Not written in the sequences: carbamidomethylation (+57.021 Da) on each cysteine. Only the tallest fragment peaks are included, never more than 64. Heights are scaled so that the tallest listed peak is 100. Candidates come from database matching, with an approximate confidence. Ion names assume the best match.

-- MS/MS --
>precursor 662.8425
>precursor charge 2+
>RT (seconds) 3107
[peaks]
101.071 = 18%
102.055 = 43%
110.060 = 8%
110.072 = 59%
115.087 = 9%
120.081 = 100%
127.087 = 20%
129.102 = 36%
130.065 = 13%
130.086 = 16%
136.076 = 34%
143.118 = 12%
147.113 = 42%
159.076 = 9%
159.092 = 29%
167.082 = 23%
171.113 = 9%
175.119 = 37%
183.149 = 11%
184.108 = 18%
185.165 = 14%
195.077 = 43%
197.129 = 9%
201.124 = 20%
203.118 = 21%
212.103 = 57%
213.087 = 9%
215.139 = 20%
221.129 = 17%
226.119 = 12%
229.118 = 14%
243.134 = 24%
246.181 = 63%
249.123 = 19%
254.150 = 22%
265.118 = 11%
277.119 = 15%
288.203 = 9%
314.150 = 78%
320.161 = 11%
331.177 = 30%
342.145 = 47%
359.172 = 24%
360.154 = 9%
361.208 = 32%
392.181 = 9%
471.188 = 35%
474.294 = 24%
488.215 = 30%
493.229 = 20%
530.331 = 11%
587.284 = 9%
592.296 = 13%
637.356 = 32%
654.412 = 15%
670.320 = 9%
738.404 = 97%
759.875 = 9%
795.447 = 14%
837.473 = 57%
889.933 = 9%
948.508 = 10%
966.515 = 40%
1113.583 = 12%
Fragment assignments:
y1+ +K: 147.11
y2+ +V: 246.18
y3+ +D: 361.21
y4+ +L: 474.29
y5+ +Y: 637.36
y6+ +T: 738.40
y7+ +V: 837.47
y8+ +E: 966.52
y9+ +F: 1113.58
b2+ +[+26.0157]-QG: 212.10
b3+ +F: 359.17
b4+ +E: 488.22
b5+ +V: 587.28
y1-H2O+: 129.10
y1-NH3+: 130.09
y8-H2O+: 948.51
b2-NH3+: 195.08
b3-NH3+: 342.15
b4-NH3+: 471.19
b6-H2O+: 670.32
a1+: 127.09
a2+: 184.11
a3+: 331.18
int(VT): 201.12
int(EV): 229.12
int(FE-CO): 249.12
int(TY): 265.12
int(FE): 277.12
int(YLD): 392.18
int(EVTY): 493.23
imm. Q: 101.07
imm. E: 102.06
imm. F: 120.08
imm. Y: 136.08
Best candidate: [+26.0157]-QGFEVTYLDVK (prob. 0.80)

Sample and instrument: Sampled organism(s): Cupriavidus necator H16. Conditions of this sample: strain: H16 (DSM 428); genome: GCA_000009285.2; material: whole cells; setting: chemostat steady state; medium: minimal medium, ammonium limitation (fructose carbon source); dilution rate: 0.25 per hour. Protein cleavage by trypsin. These are HCD spectra acquired on Q Exactive HF.